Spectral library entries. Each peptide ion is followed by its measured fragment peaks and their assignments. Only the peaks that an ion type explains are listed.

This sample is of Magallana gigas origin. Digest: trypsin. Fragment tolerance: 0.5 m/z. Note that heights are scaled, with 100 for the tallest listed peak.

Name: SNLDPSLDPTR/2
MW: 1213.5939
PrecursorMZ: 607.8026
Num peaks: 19
202.16 12 b2
315.27 11 b3
373.28 15 y3
393.39 6 y7++
413.28 13 b4-NH3
430.27 39 b4
431.17 5 b4 13C
488.39 16 y4
598.53 93 p-H2O++
601.57 8 y5
688.42 5 y6
727.52 11 b7
785.47 100 y7
786.49 33 y7 13C
842.45 12 b8
843.45 5 b8 13C
900.46 29 y8
901.50 12 y8 13C
1013.53 11 y9
Confidence: confident, 99%

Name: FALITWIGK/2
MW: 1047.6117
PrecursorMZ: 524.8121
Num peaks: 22
191.13 23 a2
204.16 5 y2
219.15 30 b2
317.33 4 y3
332.28 26 b3
350.26 26 y6-H2O++
415.76 13 y7++
445.34 25 b4
446.31 5 b4 13C
503.33 18 y4
504.30 4 y4 13C
546.40 7 b5
604.38 75 y5
605.42 15 y5 13C
717.46 60 y6
718.46 14 y6 13C
732.46 4 b6
830.56 100 y7
831.58 22 y7 13C
845.50 8 b7
901.55 6 y8
902.56 4 b8
Confidence: confident, 99%

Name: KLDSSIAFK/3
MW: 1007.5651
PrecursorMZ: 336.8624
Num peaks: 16
183.11 13 y3++
239.72 24 y4++
257.23 13 b5-H2O++
266.03 15 b5++
294.24 11 y2
313.83 44 b6-H2O++
322.75 48 b6++
358.33 10 b7++
365.27 100 y3
366.26 7 y3 13C
444.33 6 b4
478.30 20 y4
513.25 12 b5-H2O
531.21 38 b5
532.30 4 b5 13C
644.33 7 b6
Confidence: confident, 99%